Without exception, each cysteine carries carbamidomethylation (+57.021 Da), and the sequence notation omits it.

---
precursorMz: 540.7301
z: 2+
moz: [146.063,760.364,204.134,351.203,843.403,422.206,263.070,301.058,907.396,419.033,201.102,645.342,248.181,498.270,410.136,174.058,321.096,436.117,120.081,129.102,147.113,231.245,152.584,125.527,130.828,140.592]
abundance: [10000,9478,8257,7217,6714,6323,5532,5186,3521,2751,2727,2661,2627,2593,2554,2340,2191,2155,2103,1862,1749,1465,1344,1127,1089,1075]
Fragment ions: 147.113 y1 +K; 204.134 y2 +G; 351.203 y3 +F; 498.270 y4 +F; 645.342 y5 +F; 760.364 y6 +D; 907.396 y7 +M[Oxidation]; 174.058 b1 +[Acetyl]-M; 321.096 b2 +M[Oxidation]; 436.117 b3 +D; 129.102 y1-H2O; 843.403 y7-CH4SO; 146.063 a1; 263.070 internal-M[Oxidation]D; 410.136 internal-M[Oxidation]DF; 120.081 immonium F
Possible sequences:
- [Acetyl]-MM[Oxidation]DFFFGK, 95%
PTMs: acetylation on the N-terminus and oxidation on M2
Mass error: +0.0 ppm
Share of listed intensity explained: 73%
Cleavages seen: 7 of 7
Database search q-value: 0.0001
Taxon: Trichoplusia ni
Measured neutral mass: 1079.446 Da

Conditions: Species in the dataset: Spodoptera frugiperda and Trichoplusia ni. Sample details: strain: High Five; material: cells; extract: tryptic peptides, high pH reversed-phase prefractionated; method: MaxQuant Andromeda peak list, HCD FTMS. Protein cleavage by trypsin. Charge deconvolution was applied to those fragments whose charge was readable.